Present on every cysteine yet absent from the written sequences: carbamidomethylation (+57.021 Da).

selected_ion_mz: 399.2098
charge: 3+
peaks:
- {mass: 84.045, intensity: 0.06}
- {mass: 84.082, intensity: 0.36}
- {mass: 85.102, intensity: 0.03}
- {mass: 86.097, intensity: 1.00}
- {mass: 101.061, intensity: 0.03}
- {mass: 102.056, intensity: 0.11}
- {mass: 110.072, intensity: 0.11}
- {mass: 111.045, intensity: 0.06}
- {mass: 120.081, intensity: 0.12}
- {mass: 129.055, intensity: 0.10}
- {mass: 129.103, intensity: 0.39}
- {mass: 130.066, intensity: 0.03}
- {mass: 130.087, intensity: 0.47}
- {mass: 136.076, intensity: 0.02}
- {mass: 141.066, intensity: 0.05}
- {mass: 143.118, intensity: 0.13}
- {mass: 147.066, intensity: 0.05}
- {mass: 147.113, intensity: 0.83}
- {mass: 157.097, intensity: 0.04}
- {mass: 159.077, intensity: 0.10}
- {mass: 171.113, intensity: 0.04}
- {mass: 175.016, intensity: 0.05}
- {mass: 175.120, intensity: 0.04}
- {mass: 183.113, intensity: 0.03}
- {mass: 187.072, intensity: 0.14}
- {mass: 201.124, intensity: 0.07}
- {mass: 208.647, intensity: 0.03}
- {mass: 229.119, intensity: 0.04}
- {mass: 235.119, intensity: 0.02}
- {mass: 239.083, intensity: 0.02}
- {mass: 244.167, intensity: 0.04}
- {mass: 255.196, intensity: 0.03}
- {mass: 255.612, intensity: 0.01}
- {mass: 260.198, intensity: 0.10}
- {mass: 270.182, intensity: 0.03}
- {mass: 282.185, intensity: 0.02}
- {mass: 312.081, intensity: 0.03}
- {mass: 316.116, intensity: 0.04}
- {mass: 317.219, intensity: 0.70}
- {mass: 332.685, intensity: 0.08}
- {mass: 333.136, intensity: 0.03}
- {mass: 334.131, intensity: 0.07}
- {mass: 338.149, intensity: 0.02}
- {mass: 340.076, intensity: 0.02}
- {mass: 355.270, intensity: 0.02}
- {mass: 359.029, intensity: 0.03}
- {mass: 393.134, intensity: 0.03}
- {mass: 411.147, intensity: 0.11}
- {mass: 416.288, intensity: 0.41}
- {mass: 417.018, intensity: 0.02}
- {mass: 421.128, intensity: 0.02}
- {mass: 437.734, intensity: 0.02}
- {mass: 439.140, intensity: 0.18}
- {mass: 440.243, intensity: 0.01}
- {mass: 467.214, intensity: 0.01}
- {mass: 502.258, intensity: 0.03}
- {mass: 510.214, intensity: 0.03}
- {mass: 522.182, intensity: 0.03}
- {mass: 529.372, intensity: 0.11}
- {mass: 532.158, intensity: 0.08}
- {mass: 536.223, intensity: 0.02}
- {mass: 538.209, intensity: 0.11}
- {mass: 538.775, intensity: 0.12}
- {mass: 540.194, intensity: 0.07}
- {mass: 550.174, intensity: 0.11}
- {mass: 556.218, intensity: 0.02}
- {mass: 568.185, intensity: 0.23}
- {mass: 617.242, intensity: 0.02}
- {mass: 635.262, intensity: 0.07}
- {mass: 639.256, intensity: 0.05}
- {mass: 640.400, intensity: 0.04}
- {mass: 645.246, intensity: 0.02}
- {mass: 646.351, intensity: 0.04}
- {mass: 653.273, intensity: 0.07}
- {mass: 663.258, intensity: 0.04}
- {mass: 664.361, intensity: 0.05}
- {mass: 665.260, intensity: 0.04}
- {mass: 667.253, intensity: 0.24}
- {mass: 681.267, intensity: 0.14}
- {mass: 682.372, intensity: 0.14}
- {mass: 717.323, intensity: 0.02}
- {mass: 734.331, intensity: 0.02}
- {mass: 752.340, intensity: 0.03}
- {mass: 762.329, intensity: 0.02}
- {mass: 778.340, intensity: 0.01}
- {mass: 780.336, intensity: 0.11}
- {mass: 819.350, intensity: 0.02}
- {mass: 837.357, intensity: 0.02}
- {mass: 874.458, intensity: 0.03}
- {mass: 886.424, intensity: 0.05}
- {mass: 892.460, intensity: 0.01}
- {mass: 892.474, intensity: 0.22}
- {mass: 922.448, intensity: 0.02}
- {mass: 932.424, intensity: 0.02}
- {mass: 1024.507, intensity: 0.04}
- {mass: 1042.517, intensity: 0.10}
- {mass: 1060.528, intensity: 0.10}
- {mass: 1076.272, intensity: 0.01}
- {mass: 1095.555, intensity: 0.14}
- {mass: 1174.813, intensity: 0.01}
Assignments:
m/z 84.045: imm(E-H2O)
m/z 84.082: imm(K-NH3)
m/z 86.097: imm(L/I)
m/z 102.056: imm(E)
m/z 129.103: a2
m/z 130.087: y1-NH3
m/z 143.118: internal GI-CO
m/z 147.113: y1
m/z 157.097: b2
m/z 171.113: internal GI
m/z 201.124: internal EV-CO
m/z 208.647: y4 2+
m/z 229.119: internal EV
m/z 260.198: y2
m/z 270.182: internal IVG
m/z 317.219: y3
m/z 340.076: internal GE[Cation:Al]E
m/z 411.147: a4
m/z 416.288: y4
m/z 421.128: b4-H2O
m/z 439.140: b4
m/z 510.214: a5
m/z 529.372: y5
m/z 538.209: b5
m/z 639.256: a6
m/z 640.400: y6-H2O
m/z 667.253: b6
m/z 752.340: a7
m/z 762.329: b7-H2O
m/z 780.336: b7
Top hit: VGEEVEIVGIK + an aluminium ion in place of three protons (+23.958 Da) (site open) 0.90

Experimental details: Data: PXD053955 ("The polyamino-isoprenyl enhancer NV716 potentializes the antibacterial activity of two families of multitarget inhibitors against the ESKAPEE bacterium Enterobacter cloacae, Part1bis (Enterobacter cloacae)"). Species of origin: Enterobacter cloacae. The sample: strain: ATCC 23355; material: cell lysate; extract: streptavidin enrichment of click-labelled proteins. The peptides come from proteins digested with trypsin. The experiment used Q Exactive Plus as its mass spectrometer. Fragment m/z values are singly charged equivalents where a charge could be assigned, and as recorded otherwise.